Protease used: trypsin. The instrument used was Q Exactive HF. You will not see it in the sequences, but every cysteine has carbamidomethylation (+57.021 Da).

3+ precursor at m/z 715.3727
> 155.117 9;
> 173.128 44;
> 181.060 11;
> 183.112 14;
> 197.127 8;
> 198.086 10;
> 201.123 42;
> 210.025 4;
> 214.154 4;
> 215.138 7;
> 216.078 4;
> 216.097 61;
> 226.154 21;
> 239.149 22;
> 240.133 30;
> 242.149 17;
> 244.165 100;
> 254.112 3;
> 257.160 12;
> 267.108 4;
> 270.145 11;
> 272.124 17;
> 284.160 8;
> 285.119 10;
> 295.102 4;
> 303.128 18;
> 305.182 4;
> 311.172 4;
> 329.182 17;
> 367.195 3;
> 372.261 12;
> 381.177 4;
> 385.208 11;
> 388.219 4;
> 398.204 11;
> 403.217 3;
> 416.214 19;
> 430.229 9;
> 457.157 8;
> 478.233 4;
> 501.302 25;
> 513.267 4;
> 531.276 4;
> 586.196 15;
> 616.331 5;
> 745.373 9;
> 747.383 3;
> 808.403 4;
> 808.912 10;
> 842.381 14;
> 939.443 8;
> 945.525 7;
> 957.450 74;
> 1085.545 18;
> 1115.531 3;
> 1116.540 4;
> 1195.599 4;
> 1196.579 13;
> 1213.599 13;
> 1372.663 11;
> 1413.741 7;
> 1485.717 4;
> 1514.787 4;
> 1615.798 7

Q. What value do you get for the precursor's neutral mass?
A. Computed: 2143.096 Da. Method: (m/z − 1.00728) × 3.

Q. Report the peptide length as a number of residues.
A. A total of 19 residues.

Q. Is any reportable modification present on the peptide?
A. No, none to report.

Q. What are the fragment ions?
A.
244.165,y2 +PK
372.261,y3 +K
501.302,y4 +E
616.331,y5 +D
745.373,y6 +E
957.450,y8 +PD
1085.545,y9 +K
1213.599,y10 +Q
1413.741,y12 +SI
1514.787,y13 +T
1615.798,y14 +T
808.403,y14^2
201.123,b2 +LS
416.214,b4 +SQ
226.154,y2-H2O
242.149,y4-H2O^2
842.381,y7-H2O
939.443,y8-H2O
1195.599,y10-H2O
1196.579,y10-NH3
183.112,b2-H2O
270.145,b3-H2O
398.204,b4-H2O
173.128,a2
388.219,a4
197.127,internal IT-H2O
198.086,internal SQ-H2O
215.138,internal IT
216.097,internal SQ
257.160,internal QK
285.119,internal SSQ-H2O
303.128,internal SSQ
311.172,internal SQI-H2O
329.182,internal SQI
403.217,internal ITTS
430.229,internal SQIT
457.157,internal PDED
586.196,internal PDEDE

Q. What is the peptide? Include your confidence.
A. {"LSSQITTSIQKPDEDEKPK": 0.99}

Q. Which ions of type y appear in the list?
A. y2, y3, y4, y5, y6, y8, y9, y10, y12, y13 and y14.

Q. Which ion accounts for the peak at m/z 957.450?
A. The peak at m/z 957.450 is the ion y8, which here means the last 8 residues (PDEDEKPK), charge 1+.